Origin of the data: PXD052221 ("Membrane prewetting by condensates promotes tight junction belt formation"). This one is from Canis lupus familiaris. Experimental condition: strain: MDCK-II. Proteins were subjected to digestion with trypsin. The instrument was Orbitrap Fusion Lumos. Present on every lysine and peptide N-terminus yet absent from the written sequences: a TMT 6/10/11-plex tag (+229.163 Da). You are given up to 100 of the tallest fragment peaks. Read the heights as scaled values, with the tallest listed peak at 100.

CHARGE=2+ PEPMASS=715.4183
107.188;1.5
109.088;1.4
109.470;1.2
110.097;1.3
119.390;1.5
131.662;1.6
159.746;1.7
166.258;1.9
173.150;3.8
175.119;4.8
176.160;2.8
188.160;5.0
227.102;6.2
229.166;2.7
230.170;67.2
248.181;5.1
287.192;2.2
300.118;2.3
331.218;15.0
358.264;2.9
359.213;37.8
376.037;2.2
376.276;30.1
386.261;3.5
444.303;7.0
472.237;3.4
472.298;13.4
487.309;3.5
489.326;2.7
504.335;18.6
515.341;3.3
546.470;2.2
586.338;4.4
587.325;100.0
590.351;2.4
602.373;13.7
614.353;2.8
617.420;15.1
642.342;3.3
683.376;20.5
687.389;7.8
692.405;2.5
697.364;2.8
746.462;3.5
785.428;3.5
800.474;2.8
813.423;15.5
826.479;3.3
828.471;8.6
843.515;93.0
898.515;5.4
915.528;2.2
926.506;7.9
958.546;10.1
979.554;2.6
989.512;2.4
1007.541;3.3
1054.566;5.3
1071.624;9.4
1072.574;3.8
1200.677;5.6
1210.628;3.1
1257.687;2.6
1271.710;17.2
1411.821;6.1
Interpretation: EIDPEIQK
How sure: 75%
Close rivals: ELDPEIQK (25%)
Peaks accounted for under the best match: 376.276 is y1+, 504.335 is y2+, 617.420 is y3+, 746.462 is y4+, 843.515 is y5+, 958.546 is y6+, 1071.624 is y7+, 359.213 is b1+, 472.298 is b2+, 587.325 is b3+, 813.423 is b5+, 926.506 is b6+, 1054.566 is b7+, 358.264 is y1-H2O+, 487.309 is y2-NH3+, 331.218 is a1+, 444.303 is a2+, 785.428 is a5+, 898.515 is a6+, 227.102 is internal-PE, 230.170 is tag ion